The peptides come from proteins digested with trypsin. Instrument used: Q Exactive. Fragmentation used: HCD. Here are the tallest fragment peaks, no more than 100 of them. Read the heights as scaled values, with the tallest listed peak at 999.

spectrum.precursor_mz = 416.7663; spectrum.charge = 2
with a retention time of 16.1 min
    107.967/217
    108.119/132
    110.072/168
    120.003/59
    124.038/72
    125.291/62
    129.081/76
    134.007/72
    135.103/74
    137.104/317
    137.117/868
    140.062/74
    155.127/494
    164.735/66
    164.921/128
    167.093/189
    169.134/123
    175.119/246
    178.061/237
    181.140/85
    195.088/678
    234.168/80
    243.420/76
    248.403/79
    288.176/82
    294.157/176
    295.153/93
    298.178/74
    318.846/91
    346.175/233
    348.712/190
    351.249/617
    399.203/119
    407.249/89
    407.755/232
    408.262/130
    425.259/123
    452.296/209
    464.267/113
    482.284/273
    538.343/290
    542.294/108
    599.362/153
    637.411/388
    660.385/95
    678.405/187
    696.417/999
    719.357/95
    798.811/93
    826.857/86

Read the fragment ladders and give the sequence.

Precursor neutral mass is 831.518 Da (m/z 416.7663, charge state 2+).

y-ion ladder, read starting at the C-terminus, from H2O plus a proton (19.018):
y1 155.127: +136.109 = K(+8.01)
y3 351.249: +196.122 = a gap that may be P + V (this step gives no order)
y4 452.296: +101.047 = T
y5 599.362: +147.066 = F
y6 696.417: +97.055 = P
Last y -> MH+ (whole peptide): 136.11 = K(+8.01)

From a start of one proton (1.007), the b ions read from the N-terminal end:
b(n) 234.168: +233.161 = a gap of unknown composition
b(n) 482.284: +248.116 = a gap that may be F + T (this step gives no order)
b(n) 678.405: +196.121 = a gap that may be P + V (this step gives no order)
Spacing between the final b ion and MH+ minus water: 136.11 = K(+8.01)

Result: K[Label:13C(6)15N(2)]PFT[196.121 Da]K[Label:13C(6)15N(2)], incomplete where a mass is shown.

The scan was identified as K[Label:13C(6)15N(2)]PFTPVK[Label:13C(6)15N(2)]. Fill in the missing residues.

Gap 196.121 -> PV (196.121)
Total: 831.519 Da calculated, 831.518 Da from the precursor.

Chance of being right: 99%
Fragment ions:
- 155.13: y(1)
- 351.25: y(3)
- 452.30: y(4)
- 599.36: y(5)
- 696.42: y(6)
- 348.71: y(6)^2
- 234.17: b(2)
- 482.28: b(4)
- 678.41: b(6)
- 137.12: y(1)-H2O
- 298.18: TPV internal
- 346.18: PFT internal
- 542.29: PFTPV internal